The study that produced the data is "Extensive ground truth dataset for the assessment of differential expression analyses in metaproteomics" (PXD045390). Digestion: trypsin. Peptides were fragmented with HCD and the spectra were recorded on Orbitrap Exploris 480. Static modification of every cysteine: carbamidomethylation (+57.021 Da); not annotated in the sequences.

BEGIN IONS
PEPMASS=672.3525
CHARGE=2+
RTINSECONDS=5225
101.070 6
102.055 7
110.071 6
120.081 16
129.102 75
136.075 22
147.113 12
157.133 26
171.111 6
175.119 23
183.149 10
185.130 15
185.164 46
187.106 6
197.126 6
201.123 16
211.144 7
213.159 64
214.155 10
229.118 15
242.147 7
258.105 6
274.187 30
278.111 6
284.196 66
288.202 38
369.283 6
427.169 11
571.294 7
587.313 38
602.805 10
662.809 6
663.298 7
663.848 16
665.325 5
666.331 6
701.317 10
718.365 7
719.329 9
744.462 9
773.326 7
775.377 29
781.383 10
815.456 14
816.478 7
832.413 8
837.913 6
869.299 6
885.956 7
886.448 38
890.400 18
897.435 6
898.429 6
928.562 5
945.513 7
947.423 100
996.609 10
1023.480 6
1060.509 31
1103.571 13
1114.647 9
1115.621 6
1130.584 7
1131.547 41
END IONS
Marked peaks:
y1 +R: 175.119
y2 +V: 274.187
y5 +PTD: 587.313
y7 +GM: 775.377
y8 +D: 890.400
y9 +G: 947.423
y10 +I: 1060.509
y11 +A: 1131.547
b2 +VL: 213.159
b3 +A: 284.196
a2: 185.164
internal LA-CO: 157.133
internal IG: 171.111
internal LA: 185.130
internal AIG: 242.147
Proposed peptide: VLAIGDGMPTDVR
Match probability: 0.99
Elemental formula: C57H98N16O19S
Bond coverage: 8 of 12
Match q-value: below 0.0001
Observed mass: 1342.690 Da
Residues whose order the peaks leave open: V1-L2, G7-M8, P9-D11